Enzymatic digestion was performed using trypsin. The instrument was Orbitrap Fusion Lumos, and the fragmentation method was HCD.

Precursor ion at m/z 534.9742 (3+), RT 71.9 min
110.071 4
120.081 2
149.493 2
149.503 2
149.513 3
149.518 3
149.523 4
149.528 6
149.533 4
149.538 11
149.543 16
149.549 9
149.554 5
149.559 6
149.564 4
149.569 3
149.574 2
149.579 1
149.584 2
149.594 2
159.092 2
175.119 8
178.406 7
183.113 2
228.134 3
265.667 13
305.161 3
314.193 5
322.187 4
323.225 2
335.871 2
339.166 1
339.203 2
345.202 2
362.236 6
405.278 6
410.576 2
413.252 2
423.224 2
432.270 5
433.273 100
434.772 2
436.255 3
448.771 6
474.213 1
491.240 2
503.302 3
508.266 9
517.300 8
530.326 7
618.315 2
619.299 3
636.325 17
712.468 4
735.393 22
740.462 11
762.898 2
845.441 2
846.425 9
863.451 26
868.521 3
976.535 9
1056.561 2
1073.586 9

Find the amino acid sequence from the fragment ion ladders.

The precursor's neutral mass is 1601.901 Da, given m/z 534.9742 and charge 3+.

y ladder (C-terminus first), start = water + proton (19.018):
y1 175.119: +156.101 = R
y2 322.187: +147.068 = F
y3 508.266: +186.079 = W
y4 636.325: +128.059 = Q
y5 735.393: +99.068 = V
y6 863.451: +128.058 = Q
y7 976.535: +113.084 = L/I
y8 1073.586: +97.051 = P
Subtracting the last y ion from MH+: 529.32 = possibly P + Q, after taking off the terminal +304.21 (order not shown)

b ladder, starting at 1.007 for a proton, read from the N-terminus:
b1 362.236: +361.229 = G with the terminal +304.21
b2 433.273: +71.037 = A
b3 530.326: +97.053 = P
b5 740.462: +210.136 = possibly L/I + P (order not shown)
b6 868.521: +128.059 = Q

So the match is (tmtpro)-GAPPLQVQWFR, and its mass works out to 1601.900 Da. Note that the steps do not separate L from I.

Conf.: confident, 99%
Peak identities: immonium F 120.08, immonium W 159.09, y1 175.12, internal-QV 228.13, y2-NH3 305.16, y2 322.19, internal-PLQ 339.20, b1 362.24, a2 405.28, b2 433.27, internal-PPLQ 436.26, y3-NH3 491.24, y3 508.27, b3 530.33, y4-H2O 618.32, y4-NH3 619.30, y4 636.33, a5 712.47, y5 735.39, b5 740.46, y6-NH3 846.43, y6 863.45, b6 868.52, y7 976.54, y8-NH3 1056.56, y8 1073.59